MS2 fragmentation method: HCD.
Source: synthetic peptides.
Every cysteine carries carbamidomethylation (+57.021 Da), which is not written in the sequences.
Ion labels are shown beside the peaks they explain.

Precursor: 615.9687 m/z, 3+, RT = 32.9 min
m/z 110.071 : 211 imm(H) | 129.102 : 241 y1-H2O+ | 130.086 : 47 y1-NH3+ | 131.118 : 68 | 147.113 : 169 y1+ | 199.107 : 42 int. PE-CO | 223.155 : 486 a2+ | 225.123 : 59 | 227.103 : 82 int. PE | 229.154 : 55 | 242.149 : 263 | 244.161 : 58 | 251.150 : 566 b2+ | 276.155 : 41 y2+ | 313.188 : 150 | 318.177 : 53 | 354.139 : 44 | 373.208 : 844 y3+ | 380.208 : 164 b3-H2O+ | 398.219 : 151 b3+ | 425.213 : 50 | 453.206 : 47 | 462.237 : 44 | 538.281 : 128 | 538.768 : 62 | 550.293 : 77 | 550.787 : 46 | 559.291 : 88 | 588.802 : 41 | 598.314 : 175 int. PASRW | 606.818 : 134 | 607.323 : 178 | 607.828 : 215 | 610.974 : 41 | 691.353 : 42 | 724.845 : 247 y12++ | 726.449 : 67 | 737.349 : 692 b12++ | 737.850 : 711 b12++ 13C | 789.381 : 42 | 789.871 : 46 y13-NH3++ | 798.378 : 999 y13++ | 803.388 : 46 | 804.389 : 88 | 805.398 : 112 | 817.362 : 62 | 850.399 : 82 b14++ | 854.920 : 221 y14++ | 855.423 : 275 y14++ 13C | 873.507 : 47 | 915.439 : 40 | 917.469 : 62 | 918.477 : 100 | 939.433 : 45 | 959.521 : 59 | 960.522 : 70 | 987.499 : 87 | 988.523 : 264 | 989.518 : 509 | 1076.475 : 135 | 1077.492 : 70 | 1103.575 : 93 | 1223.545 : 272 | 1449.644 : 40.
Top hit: HIFPASRWEAYDPEK
Match probability: 0.99
PTMs: none
Formula: C86H120N22O24
Theoretical neutral mass: 1844.8846 Da
Share of listed intensity explained: 60%
Backbone bonds with an ion: 6 of 14
Neutral mass: 1844.884 Da
Order not shown by the fragments: P4-D12